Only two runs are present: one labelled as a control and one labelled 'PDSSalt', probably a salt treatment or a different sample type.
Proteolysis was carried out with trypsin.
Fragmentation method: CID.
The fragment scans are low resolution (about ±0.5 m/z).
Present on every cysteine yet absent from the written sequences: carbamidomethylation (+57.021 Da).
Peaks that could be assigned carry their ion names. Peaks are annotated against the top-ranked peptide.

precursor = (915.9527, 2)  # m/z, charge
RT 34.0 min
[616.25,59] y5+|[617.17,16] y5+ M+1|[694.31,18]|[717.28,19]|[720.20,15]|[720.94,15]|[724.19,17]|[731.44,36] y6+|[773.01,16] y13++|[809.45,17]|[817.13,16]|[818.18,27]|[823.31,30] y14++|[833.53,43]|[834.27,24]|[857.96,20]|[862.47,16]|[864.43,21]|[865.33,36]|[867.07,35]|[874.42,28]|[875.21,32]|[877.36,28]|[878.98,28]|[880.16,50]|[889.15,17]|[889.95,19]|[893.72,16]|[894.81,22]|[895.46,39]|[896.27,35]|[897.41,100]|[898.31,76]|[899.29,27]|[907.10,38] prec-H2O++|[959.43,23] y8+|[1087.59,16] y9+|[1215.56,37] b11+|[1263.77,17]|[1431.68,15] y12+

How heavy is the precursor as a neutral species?
That works out to 1829.891 Da: (m/z − 1.00728) × 2.

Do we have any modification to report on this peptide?
No, none.

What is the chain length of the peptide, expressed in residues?
16 residues.

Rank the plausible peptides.
NATLTNEKEVDACPIR
Certainty: 99%